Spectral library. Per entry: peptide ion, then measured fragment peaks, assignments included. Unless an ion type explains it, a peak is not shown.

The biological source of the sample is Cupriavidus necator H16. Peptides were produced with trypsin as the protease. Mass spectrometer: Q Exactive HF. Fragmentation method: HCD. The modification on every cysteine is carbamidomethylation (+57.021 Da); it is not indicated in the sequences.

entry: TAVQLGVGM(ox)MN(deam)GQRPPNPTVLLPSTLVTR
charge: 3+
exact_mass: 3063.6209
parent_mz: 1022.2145
masses: [228.134, 242.150, 272.160, 286.139, 299.171, 400.219, 485.308, 513.303, 552.314, 570.324, 669.394, 773.451, 802.971, 881.022, 886.535, 973.563, 999.620, 1031.076, 1096.596, 1098.697, 1166.626, 1170.114, 1198.625, 1216.160, 1244.671, 1248.158, 1276.671, 1296.791, 1301.214, 1333.213, 1397.244, 1604.937]
heights: [246, 84, 228, 99, 104, 317, 84, 193, 88, 160, 136, 514, 199, 141, 132, 840, 189, 426, 317, 84, 417, 173, 959, 88, 390, 234, 1000, 206, 162, 345, 94, 91]
ann: ["internal-VQ", "internal-QL", "b3", "internal-PST", "internal-AVQ", "b4", "a5", "b5", "b6-H2O", "b6", "b7", "y7", "y15(2+)", "y16(2+)", "y8", "y18(2+)", "y9", "y19(2+)", "y20(2+)", "y10", "y22-CH4SO(2+)", "y21(2+)", "y22(2+)", "y23-CH4SO(2+)", "y24-CH4SO(2+)", "y23(2+)", "y24(2+)", "y12", "y25-CH4SO(2+)", "y25(2+)", "y26(2+)", "y15"]
Est. probability: 90%
Alternative assignments: TAVQLGVGMM(ox)N(deam)GQRPPNPTVLLPSTLVTR 5%